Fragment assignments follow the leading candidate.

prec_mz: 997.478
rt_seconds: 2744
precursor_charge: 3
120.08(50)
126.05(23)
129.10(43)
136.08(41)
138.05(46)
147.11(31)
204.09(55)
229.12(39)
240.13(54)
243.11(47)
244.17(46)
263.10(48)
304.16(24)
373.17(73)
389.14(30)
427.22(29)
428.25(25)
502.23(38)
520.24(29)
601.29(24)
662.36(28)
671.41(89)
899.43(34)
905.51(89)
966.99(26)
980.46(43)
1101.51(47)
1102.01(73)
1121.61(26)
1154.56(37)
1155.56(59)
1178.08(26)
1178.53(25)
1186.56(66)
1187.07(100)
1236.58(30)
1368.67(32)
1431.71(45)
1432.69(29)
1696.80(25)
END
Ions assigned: 147.11 y1, 244.17 y2, 671.41 y6, 905.51 y8, 1121.61 y10, 1431.71 y12, 980.46 y16++, 1101.51 y18++, 1186.56 y20++, 373.17 b4, 520.24 b5, 129.10 y1-H2O, 240.13 b3-H2O, 502.23 b5-H2O, 601.29 b6-H2O, 229.12 int(ID), 243.11 int(NQ), 263.10 int(DF), 304.16 int(FVG), 428.25 int(PTTK), 662.36 int(PHPTTK), 120.08 imm(F), 136.08 imm(Y), 1102.01 y18++ M+1
Candidate: GSIDFVGINQYTTYYM(+15.99)SEPHPTTKPK
Confidence: 90%
Modifications: oxidation on M16
Formula: C135H200N32O43S
Explained intensity: 65%
Cleavages seen: 11 of 25
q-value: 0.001
Order not fixed by the main ion series: G1-D4, G7-I8, N9-Q10, Y11-Y14, Y15-M16, S17-E18, P19-H20, P21-K24

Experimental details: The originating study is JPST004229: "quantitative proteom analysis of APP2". Source species: Arabidopsis thaliana. The study examines how Rubisco large subunit (RbcL) in Arabidopsis is processed at its N-terminus by chloroplast aminopeptidases (MetAP1C, AMPP2) and the acetyltransferase GNAT7. It asks how disrupting this pathway affects Rubisco assembly, stimulation and stability. This dataset is a quantitative proteome analysis related to AMPP2. Proteolysis was carried out with trypsin. The instrument was Orbitrap Exploris 480, and the fragmentation method was HCD.